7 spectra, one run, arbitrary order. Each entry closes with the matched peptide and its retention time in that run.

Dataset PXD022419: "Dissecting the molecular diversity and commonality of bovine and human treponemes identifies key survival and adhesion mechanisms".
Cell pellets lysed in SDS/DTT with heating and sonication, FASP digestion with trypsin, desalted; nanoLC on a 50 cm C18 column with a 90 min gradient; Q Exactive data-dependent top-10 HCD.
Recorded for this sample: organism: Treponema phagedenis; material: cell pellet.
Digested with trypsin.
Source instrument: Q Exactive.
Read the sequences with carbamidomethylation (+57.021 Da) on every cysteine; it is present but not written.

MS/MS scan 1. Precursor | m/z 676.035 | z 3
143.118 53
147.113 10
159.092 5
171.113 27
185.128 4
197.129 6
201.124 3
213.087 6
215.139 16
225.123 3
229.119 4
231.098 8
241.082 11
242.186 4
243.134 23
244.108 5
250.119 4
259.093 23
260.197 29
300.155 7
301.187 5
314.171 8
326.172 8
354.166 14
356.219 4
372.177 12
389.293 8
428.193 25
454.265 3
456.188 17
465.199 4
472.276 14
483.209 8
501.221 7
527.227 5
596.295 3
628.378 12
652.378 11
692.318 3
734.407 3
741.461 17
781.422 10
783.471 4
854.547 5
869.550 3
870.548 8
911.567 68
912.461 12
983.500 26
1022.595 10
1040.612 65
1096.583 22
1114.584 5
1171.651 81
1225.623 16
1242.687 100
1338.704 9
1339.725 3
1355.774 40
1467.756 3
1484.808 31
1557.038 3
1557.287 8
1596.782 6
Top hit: AVEEIELAMEGLLRPDLK 99%
Identified fragments:
- 143.118: a2+
- 147.113: y1+
- 171.113: b2+
- 185.128: internal-LA
- 201.124: internal-VE-CO
- 213.087: internal-PD
- 215.139: internal-EI-CO
- 225.123: internal-EI-H2O
- 229.119: internal-VE
- 231.098: internal-EE-CO
- 241.082: internal-EE-H2O
- 242.186: y2-H2O+
- 243.134: internal-EI
- 259.093: internal-EE
- 260.197: y2+
- 300.155: b3+
- 314.171: internal-ELA
- 326.172: internal-PDL
- 354.166: internal-EEI-H2O
- 356.219: internal-IEL
- 372.177: internal-EEI
- 454.265: y4-H2O+
- 472.276: y4+
- 501.221: internal-EEIE
- 628.378: y5+
- 741.461: y6+
- 854.547: y7+
- 911.567: y8+
- 1022.595: y9-H2O+
- 1040.612: y9+
- 1171.651: y10+
- 1242.687: y11+
- 1355.774: y12+
- 1484.808: y13+
RT (min): 75.3

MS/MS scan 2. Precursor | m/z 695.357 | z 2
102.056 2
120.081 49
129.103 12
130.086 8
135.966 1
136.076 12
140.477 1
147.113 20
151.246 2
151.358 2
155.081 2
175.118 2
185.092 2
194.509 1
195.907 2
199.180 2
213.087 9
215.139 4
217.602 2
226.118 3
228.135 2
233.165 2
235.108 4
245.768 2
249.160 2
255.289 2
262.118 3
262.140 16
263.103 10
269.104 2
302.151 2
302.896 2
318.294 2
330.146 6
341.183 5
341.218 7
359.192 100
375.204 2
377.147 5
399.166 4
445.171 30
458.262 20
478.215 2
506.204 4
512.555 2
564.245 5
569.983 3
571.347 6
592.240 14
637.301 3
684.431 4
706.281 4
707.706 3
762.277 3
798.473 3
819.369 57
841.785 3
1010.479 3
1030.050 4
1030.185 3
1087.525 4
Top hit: (-17.03)-QAFDFNLLVPDK 99%
Identified fragments:
- 120.081: immonium F
- 129.103: y1-H2O+
- 130.086: y1-NH3+
- 147.113: y1+
- 155.081: a2+
- 185.092: internal-PD-CO
- 213.087: internal-PD
- 228.135: internal-NL
- 235.108: internal-FD-CO
- 262.118: internal-FN
- 262.140: y2+
- 263.103: internal-FD
- 302.151: a3+
- 330.146: b3+
- 341.183: y3-H2O+
- 341.218: internal-NLL
- 359.192: y3+
- 375.204: internal-FNL
- 377.147: internal-DFN
- 445.171: b4+
- 458.262: y4+
- 564.245: a5+
- 571.347: y5+
- 592.240: b5+
- 684.431: y6+
- 706.281: b6+
- 798.473: y7+
- 819.369: b7+
RT (min): 85.5

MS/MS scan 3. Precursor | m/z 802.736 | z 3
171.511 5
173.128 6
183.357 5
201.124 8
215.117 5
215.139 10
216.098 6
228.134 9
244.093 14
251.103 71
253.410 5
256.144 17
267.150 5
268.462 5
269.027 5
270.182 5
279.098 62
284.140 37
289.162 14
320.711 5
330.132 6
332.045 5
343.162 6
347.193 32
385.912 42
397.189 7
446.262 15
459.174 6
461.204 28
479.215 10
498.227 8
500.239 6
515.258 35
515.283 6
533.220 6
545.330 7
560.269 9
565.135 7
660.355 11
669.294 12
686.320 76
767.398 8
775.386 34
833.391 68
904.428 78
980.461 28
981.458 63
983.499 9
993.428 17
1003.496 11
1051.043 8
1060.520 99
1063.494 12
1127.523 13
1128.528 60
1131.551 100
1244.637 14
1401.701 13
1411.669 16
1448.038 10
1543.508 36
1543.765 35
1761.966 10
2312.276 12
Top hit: DYVTVEGELGVLAGVEDDVVAEK 99%
Identified fragments:
- 173.128: internal-VT-CO
- 201.124: internal-VT
- 251.103: a2+
- 270.182: internal-LGV
- 279.098: b2+
- 330.132: internal-DDV
- 347.193: y3+
- 446.262: y4+
- 459.174: internal-VEDD
- 461.204: b4-H2O+
- 479.215: b4+
- 545.330: y5+
- 560.269: b5-H2O+
- 660.355: y6+
- 775.386: y7+
- 904.428: y8+
- 1003.496: y9+
- 1060.520: y10+
- 1063.494: b10+
- 1131.551: y11+
- 1244.637: y12+
Another precursor seems to contribute: VQDPFSDGFPWFFFGNPENR (3+, m/z 801.70): b2+ 228.134, y2+ 289.162, b3+ 343.162, y4+ 515.258, y6+ 686.320, y7+ 833.391, y8+ 980.461, b9+ 993.428, y9+ 1127.523
RT (min): 92.6

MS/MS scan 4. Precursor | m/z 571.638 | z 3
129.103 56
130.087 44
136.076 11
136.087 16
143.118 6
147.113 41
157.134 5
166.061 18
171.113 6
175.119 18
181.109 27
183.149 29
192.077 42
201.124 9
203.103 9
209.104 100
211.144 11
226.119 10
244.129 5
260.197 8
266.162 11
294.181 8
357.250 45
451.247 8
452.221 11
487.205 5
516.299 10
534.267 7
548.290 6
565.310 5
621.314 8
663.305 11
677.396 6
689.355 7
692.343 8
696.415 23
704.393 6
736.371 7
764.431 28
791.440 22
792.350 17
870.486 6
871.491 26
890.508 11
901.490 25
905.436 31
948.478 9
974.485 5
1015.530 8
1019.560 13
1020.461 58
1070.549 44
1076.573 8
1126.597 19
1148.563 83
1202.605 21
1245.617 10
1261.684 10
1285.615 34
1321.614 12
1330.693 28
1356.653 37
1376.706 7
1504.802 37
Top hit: AHKDIEEVYRDPIK 99%
Identified fragments:
- 129.103: y1-H2O+
- 130.087: y1-NH3+
- 136.076: immonium Y
- 147.113: y1+
- 181.109: a2+
- 209.104: b2+
- 260.197: y2+
- 357.250: y3+
- 452.221: b4+
- 487.205: internal-DIEE
- 534.267: b9-H2O++
- 565.310: b5+
- 621.314: b10++
- 791.440: y6+
- 890.508: y7+
- 905.436: b8-NH3+
- 1019.560: y8+
- 1261.684: y10+
- 1356.653: b11+
- 1376.706: y11+
- 1504.802: y12+
RT (min): 29.7

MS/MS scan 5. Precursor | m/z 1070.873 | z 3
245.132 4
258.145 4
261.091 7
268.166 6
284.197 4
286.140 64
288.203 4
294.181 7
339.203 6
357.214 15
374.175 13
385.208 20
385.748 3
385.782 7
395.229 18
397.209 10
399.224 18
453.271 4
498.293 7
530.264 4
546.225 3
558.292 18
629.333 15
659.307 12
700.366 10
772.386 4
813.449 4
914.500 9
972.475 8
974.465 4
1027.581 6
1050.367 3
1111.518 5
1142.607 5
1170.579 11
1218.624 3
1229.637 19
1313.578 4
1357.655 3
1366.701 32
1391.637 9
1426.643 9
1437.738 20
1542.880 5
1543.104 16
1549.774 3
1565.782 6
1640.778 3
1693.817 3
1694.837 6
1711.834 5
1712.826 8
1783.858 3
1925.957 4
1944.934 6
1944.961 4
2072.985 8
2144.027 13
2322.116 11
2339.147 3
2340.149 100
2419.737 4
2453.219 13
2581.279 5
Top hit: VDAVIMELPVAESYQQAHSDLTLAAYTFK 99%
Identified fragments:
- 245.132: internal-IM
- 258.145: a3+
- 261.091: internal-ME
- 268.166: internal-PVA
- 284.197: internal-AVI
- 286.140: b3+
- 294.181: y2+
- 357.214: a4+
- 374.175: internal-IME
- 385.208: b4+
- 395.229: y3+
- 397.209: internal-PVAE
- 399.224: internal-DAVI
- 498.293: b5+
- 558.292: y4+
- 629.333: b6+
- 700.366: y6+
- 813.449: y7+
- 914.500: y8+
- 972.475: y17++
- 1027.581: y9+
- 1142.607: y10+
- 1170.579: y21++
- 1229.637: y11+
- 1366.701: y12+
- 1437.738: y13+
- 1565.782: y14+
- 2072.985: y18+
- 2144.027: y19+
- 2340.149: y21+
- 2453.219: y22+
RT (min): 77.4

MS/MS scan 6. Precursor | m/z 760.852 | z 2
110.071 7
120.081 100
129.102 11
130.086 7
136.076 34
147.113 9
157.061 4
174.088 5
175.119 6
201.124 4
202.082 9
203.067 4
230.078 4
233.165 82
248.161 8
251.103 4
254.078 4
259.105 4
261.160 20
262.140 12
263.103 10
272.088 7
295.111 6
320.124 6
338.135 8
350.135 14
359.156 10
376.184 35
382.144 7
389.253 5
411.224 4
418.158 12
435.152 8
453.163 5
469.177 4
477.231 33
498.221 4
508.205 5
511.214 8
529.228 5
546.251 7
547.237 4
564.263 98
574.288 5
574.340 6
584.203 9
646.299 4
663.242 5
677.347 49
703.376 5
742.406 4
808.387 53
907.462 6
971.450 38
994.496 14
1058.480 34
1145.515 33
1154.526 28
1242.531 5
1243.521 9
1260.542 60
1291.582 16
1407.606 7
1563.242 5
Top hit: LFDSSYMISTNDK 99%
Identified fragments:
- 120.081: immonium F
- 129.102: y1-H2O+
- 130.086: y1-NH3+
- 136.076: immonium Y
- 147.113: y1+
- 201.124: internal-IS
- 202.082: internal-ND-CO
- 203.067: internal-DS
- 230.078: internal-ND
- 233.165: a2+
- 251.103: internal-SY
- 261.160: b2+
- 262.140: y2+
- 263.103: internal-FD
- 295.111: internal-YM
- 320.124: internal-SSY-H2O
- 338.135: internal-SSY
- 350.135: internal-FDS
- 359.156: y3-NH3+
- 376.184: b3+
- 382.144: internal-SYM
- 418.158: internal-STND
- 453.163: internal-DSSY
- 469.177: internal-SSYM
- 477.231: y4+
- 546.251: y5-H2O+
- 547.237: y5-NH3+
- 564.263: y5+
- 677.347: y6+
- 808.387: y7+
- 971.450: y8+
- 1058.480: y9+
- 1145.515: b10+
- 1242.531: b11-NH3+
- 1243.521: y11-NH3+
- 1260.542: y11+
- 1407.606: y12+
RT (min): 52.4

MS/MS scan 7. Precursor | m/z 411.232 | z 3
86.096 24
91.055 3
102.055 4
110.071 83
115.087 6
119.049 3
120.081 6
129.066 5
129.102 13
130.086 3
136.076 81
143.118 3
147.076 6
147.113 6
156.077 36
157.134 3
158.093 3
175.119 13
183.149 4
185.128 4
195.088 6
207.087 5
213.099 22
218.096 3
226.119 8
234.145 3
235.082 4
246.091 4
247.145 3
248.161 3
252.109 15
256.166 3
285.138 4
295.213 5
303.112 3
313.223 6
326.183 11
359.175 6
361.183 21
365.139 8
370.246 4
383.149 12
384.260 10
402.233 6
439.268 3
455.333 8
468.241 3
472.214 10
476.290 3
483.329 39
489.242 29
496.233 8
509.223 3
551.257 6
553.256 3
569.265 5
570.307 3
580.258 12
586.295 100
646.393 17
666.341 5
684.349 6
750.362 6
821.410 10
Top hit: KAIAVYPQGER 99%
Identified fragments:
- 86.096: immonium L/I
- 102.055: immonium E
- 136.076: immonium Y
- 157.134: internal-AI-CO
- 158.093: y1-NH3+
- 175.119: y1+
- 185.128: internal-AI
- 226.119: internal-PQ
- 256.166: internal-AIA
- 285.138: y5-NH3++
- 295.213: b3-H2O+
- 313.223: b3+
- 361.183: y3+
- 384.260: b4+
- 455.333: a5+
- 472.214: y4-NH3+
- 483.329: b5+
- 489.242: y4+
- 569.265: y5-NH3+
- 586.295: y5+
- 646.393: b6+
RT (min): 25.4